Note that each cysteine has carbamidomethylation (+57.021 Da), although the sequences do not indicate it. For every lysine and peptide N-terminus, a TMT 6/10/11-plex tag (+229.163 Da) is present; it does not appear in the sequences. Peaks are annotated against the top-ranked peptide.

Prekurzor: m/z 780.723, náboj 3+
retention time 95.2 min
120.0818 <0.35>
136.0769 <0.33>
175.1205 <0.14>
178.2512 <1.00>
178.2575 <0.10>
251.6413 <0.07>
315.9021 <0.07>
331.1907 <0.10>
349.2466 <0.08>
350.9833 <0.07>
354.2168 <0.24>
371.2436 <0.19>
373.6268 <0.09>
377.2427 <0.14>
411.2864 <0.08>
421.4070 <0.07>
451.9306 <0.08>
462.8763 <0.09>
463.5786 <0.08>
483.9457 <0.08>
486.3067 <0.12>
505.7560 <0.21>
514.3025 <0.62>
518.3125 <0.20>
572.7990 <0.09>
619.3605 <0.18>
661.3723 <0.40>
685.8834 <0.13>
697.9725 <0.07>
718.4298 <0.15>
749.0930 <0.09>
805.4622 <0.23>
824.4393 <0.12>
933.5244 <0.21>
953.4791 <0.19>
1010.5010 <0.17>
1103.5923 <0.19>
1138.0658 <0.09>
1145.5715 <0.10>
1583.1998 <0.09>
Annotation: immonium F (120.0818); immonium Y (136.0769); y1 (175.1205); b3^2 (331.1907); a1 (349.2466); y3-17 (354.2168); y3 (371.2436); b1 (377.2427); a2 (486.3067); b6^2 (505.7560); b2 (514.3025); y4 (518.3125); y5 (619.3605); b3 (661.3723); y6 (718.4298); y7 (805.4622); b4 (824.4393); y8 (933.5244); b5 (953.4791); b6 (1010.5010); y10-64 (1103.5923)
Call: FHFYEGYSM(ox)QSVTFPVR
Match confidence: 99%
Elemental formula: C107[13C]4H155N24[15N]O29S | Bonds covered: 13 of 16 | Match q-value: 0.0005 | Precursor neutral mass: 2339.147 Da

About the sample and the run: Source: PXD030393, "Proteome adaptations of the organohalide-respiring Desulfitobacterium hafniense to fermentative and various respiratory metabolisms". The sample comes from Desulfitobacterium hafniense DCB-2. Experimental condition: strain: DCB-2; material: cells; extract: OFF-Gel peptide fraction; fraction: 09. For digestion, trypsin was used. Acquisition: HCD on Orbitrap Fusion Lumos.